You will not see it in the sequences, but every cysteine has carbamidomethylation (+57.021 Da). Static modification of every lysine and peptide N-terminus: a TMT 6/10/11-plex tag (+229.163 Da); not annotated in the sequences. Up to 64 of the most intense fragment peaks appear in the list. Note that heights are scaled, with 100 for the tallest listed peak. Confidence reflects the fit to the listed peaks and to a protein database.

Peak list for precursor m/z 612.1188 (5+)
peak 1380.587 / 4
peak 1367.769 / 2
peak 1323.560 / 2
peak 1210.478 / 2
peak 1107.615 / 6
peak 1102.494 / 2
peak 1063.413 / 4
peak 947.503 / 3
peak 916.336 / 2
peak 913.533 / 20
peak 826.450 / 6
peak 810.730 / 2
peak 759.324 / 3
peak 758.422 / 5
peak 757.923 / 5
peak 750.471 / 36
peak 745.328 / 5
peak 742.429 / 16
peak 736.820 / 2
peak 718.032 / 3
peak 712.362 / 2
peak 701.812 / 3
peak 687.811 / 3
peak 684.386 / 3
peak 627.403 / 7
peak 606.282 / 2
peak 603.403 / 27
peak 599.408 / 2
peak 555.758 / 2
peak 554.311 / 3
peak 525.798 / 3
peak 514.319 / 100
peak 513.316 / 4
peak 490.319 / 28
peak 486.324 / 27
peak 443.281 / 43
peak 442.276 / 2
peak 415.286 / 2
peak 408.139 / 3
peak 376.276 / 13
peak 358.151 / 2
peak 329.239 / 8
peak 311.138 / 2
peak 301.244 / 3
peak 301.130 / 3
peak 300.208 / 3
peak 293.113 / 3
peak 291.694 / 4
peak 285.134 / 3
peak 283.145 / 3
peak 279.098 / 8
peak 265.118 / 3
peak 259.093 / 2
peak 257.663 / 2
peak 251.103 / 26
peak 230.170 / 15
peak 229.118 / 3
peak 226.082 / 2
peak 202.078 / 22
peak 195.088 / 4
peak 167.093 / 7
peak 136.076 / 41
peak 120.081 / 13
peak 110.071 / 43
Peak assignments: 110.07 imm. H | 120.08 imm. F | 136.08 imm. Y | 167.09 internal GH-CO | 195.09 internal GH | 229.12 internal ID | 230.17 whole tag | 251.10 internal DY-CO | 259.09 internal EE | 265.12 internal YE-CO | 279.10 internal DY | 283.15 internal YF-CO | 285.13 internal HF | 293.11 internal YE | 301.13 internal HY | 301.24 a1 | 311.14 internal YF | 329.24 b1 | 358.15 internal GHY | 376.28 y1 | 408.14 internal DYE | 415.29 a2 | 443.28 b2 | 486.32 a3 | 490.32 y2 | 514.32 b3 | 525.80 y6 2+ | 554.31 y7 2+ | 599.41 a4 | 603.40 y3 | 627.40 b4 | 684.39 y9 2+ | 718.03 y15 3+ | 742.43 b5 | 750.47 y4 | 757.92 y10 2+ | 758.42 y10 2+ 13C | 810.73 y17 3+ | 826.45 y11 2+ | 913.53 y5 | 947.50 y13 2+ | 1107.62 y7 | 1367.77 y9
Peptide: VNAIDYEENQHFFIGHYFLNK
Est. probability: 99%
Modifications: only the fixed ones | Elemental formula: C138[13C]8H208N32[15N]2O38 | Calculated monoisotopic mass: 3055.5598 Da | From protein: Cell surface protein SprA (sprA, A0A411DU86) | Order not shown by the fragments: N9-Q10, F13-I14

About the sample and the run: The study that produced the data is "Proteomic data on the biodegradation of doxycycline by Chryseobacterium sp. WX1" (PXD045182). The sample was taken from Chryseobacterium sp. P567. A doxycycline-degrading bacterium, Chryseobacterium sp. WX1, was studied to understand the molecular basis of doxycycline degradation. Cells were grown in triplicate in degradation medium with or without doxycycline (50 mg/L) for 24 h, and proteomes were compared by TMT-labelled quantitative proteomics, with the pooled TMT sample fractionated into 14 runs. Conditions of this sample: strain: WX1; material: cells; time: 24 h; medium: doxycycline degradation medium. Cleaved with trypsin. Spectra from Orbitrap Exploris 480, fragmentation method HCD.